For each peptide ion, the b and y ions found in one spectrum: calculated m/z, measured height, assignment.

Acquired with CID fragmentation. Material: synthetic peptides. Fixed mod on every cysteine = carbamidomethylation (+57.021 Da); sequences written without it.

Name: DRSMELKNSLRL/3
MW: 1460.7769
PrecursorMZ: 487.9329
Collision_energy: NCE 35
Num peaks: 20
180.087 1 b3(2+)
201.147 7 y3(2+)
272.135 1 b2
288.203 4 y2
310.129 2 b5(2+)
359.167 17 b3
365.732 14 y6(2+)
366.671 4 b6(2+)
401.287 7 y3
422.274 100 y7(2+)
430.718 91 b7(2+)
490.208 1 b4
531.256 3 b9(2+)
552.316 2 y9(2+)
602.362 36 y5
619.250 38 b5
730.457 23 y6
732.334 40 b6
843.541 22 y7
860.429 6 b7

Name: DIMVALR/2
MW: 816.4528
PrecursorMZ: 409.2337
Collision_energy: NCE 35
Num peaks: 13
175.119 2 y1
229.118 43 b2
288.203 5 y2
295.178 13 y5(2+)
351.720 1 y6(2+)
359.240 27 y3
360.159 25 b3
458.309 39 y4
459.227 28 b4
530.264 4 b5
589.349 100 y5
643.348 2 b6
702.433 1 y6

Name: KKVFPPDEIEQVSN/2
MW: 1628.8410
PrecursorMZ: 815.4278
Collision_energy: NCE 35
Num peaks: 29
257.197 2 b2
319.161 2 y3
356.266 4 b3
447.220 3 y4
471.258 2 b8(2+)
503.334 42 b4
527.800 2 b9(2+)
576.262 2 y5
592.322 2 b10(2+)
600.387 5 b5
656.351 24 b11(2+)
689.346 4 y6
697.440 20 b6
705.885 100 b12(2+)
749.401 86 b13(2+)
751.380 19 y13(2+)
818.389 1 y7
933.416 1 y8
941.509 6 b8
1030.469 4 y9
1054.593 12 b9
1127.521 63 y10
1183.636 13 b10
1274.590 9 y11
1311.694 8 b11
1373.658 1 y12
1410.763 6 b12
1497.795 1 b13
1501.753 1 y13

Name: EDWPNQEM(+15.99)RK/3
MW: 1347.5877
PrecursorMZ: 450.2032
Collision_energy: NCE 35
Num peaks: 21
147.113 1 y1
152.111 1 y2(2+)
225.628 1 y3(2+)
245.077 1 b2
290.150 1 y4(2+)
303.214 1 y2
354.179 1 y5(2+)
411.200 13 y6(2+)
431.156 1 b3
450.249 1 y3
459.727 100 y7(2+)
528.209 1 b4
552.766 12 y8(2+)
579.292 1 y4
601.748 1 b9(2+)
610.280 2 y9(2+)
642.252 1 b5
707.350 1 y5
770.310 1 b6
821.393 1 y6
899.353 1 b7

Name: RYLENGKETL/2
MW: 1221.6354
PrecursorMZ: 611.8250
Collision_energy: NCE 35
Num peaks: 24
233.150 11 y2
274.158 1 y5(2+)
320.172 5 b2
331.179 1 y6(2+)
362.192 4 y3
367.185 1 b6(2+)
431.233 4 b7(2+)
433.256 27 b3
452.243 1 y8(2+)
490.287 4 y4
495.754 82 b8(2+)
533.774 1 y9(2+)
546.278 100 b9(2+)
547.309 9 y5
562.298 46 b4
661.352 13 y6
676.341 27 b5
733.363 41 b6
790.394 3 y7
861.458 88 b7
903.478 2 y8
990.500 31 b8
1066.542 2 y9
1091.548 1 b9

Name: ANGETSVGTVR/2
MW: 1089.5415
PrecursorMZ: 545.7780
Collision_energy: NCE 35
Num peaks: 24
175.119 12 y1
186.087 14 b2
243.109 7 b3
266.166 1 y5(2+)
274.187 16 y2
360.206 2 y7(2+)
372.151 27 b4
375.235 19 y3
424.727 3 y8(2+)
432.257 100 y4
453.238 25 y9(2+)
473.199 20 b5
510.259 30 y10(2+)
531.325 45 y5
560.231 7 b6
618.357 59 y6
659.299 26 b7
716.321 7 b8
719.405 95 y7
817.369 7 b9
848.447 16 y8
905.469 70 y9
916.437 10 b10
1019.512 1 y10

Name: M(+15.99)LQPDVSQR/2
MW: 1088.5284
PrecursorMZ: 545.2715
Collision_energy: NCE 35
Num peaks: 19
175.119 1 y1
245.143 1 y4(2+)
261.127 19 b2
303.178 2 y2
351.182 1 y6(2+)
389.185 41 b3
390.210 17 y3
415.212 3 y7(2+)
471.754 1 y8(2+)
486.238 1 b4
489.278 4 y4
601.265 1 b5
604.305 1 y5
700.333 7 b6
701.358 100 y6
787.365 1 b7
829.416 21 y7
915.424 1 b8
942.500 1 y8

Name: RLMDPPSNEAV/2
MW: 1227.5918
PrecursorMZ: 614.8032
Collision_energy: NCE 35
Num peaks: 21
189.123 1 y2
270.192 1 b2
307.160 1 b5(2+)
318.166 1 y3
355.686 1 b6(2+)
399.202 1 b7(2+)
401.233 7 b3
432.209 1 y4
456.224 1 b8(2+)
516.260 39 b4
519.241 1 y5
520.745 26 b9(2+)
556.264 100 b10(2+)
710.365 1 b6
713.346 29 y7
797.397 3 b7
828.373 5 y8
911.440 3 b8
959.414 1 y9
1040.483 8 b9
1111.520 2 b10

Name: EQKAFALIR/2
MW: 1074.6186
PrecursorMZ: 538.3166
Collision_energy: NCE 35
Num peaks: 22
175.119 13 y1
229.124 1 b4(2+)
258.108 9 b2
288.203 14 y2
310.200 1 y5(2+)
338.177 1 b6(2+)
345.719 1 y6(2+)
386.203 3 b3
394.719 1 b7(2+)
401.287 23 y3
409.766 40 y7(2+)
457.241 10 b4
472.324 36 y4
473.795 56 y8(2+)
604.309 2 b5
619.393 78 y5
675.346 1 b6
690.430 100 y6
788.430 2 b7
818.525 46 y7
901.514 4 b8
946.583 1 y8

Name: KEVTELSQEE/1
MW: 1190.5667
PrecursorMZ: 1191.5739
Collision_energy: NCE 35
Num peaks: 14
357.213 1 b3
405.162 1 y3
458.261 4 b4
492.194 2 y4
587.304 15 b5
605.278 3 y5
700.388 39 b6
734.320 2 y6
787.420 29 b7
835.368 6 y7
915.478 52 b8
934.436 3 y8
1044.521 100 b9
1063.479 3 y9